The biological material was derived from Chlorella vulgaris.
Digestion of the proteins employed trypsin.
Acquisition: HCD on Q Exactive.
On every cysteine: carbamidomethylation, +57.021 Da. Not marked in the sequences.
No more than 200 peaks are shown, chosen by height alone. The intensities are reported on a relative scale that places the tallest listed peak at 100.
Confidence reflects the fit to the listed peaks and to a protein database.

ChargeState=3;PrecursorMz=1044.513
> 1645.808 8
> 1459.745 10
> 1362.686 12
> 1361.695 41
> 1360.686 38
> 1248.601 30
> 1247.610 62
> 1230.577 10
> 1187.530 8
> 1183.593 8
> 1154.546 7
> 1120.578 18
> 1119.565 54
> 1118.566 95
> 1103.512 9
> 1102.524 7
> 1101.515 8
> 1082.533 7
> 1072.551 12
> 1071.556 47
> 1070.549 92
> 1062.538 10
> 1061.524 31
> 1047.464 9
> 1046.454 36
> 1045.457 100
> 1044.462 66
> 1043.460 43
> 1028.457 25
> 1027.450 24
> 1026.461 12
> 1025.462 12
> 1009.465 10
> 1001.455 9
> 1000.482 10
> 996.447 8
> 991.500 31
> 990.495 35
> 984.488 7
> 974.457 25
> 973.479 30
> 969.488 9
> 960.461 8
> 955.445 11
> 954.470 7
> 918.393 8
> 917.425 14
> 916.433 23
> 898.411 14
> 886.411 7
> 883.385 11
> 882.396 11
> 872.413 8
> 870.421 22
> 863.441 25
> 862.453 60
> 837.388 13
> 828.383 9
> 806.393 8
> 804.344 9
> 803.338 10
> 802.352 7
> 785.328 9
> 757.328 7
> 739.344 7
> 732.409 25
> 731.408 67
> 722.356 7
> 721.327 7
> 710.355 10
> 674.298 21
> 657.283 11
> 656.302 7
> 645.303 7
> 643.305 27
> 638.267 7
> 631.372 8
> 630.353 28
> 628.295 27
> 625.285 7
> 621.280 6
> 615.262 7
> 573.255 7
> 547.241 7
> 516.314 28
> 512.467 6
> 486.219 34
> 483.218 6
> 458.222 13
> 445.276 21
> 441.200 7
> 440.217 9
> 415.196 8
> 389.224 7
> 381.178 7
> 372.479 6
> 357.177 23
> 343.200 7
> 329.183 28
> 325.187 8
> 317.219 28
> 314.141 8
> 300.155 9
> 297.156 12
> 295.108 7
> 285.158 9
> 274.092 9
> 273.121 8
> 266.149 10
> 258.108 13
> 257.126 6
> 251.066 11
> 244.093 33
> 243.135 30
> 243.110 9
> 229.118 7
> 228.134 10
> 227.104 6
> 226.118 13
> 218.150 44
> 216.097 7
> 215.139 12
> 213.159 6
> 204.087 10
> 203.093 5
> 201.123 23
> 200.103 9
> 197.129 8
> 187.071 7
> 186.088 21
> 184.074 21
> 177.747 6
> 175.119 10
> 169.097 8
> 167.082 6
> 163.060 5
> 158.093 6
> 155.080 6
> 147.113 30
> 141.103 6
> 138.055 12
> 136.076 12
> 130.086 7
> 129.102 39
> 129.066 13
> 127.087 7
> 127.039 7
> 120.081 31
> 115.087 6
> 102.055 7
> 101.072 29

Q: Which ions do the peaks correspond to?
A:
mz,ion
101.07,a2
102.06,imm. E
129.07,b2
129.10,y1-H2O
130.09,y1-NH3
147.11,y1
158.09,AN-CO internal
186.09,AN internal
187.07,AD internal
200.10,AQ internal
201.12,y2-NH3
213.16,VL internal
215.14,LE-CO internal
216.10,a3
218.15,y2
228.13,NL internal
229.12,DL internal
243.11,GAN internal
243.14,LE internal
244.09,b3
257.13,GAQ internal
258.11,EGA internal
273.12,SNA internal
285.16,NAV internal
300.16,ADL internal
317.22,y3
329.18,a4
357.18,b4
415.20,TNAQ internal
445.28,y4
458.22,a5
486.22,b5
516.31,y5
573.26,b6
630.35,y6
674.30,b7
731.41,y7
732.41,y7 13C
785.33,b8-H2O
803.34,b8
804.34,b8 13C
862.45,y8
898.41,b9-H2O
916.43,b9
973.48,y9-NH3
990.50,y9
991.50,y9 13C
1027.45,b10-H2O
1028.46,b10-H2O 13C
1061.52,y10
1101.52,y11-NH3
1102.52,y11-NH3 13C
1118.57,y11
1119.57,y11 13C
1120.58,y11 13C2
1230.58,y12-NH3
1247.61,y12
1360.69,y13
1361.70,y13 13C
1459.75,y14

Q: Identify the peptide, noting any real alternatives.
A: GADLESTELEGANLSNAVLEGAQMTNAQVAK (0.99)

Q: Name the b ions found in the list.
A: b2, b3, b4, b5, b6, b7, b8 and b9.

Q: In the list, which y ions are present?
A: y1, y2, y3, y4, y5, y6, y7, y8, y9, y10, y11, y12, y13 and y14.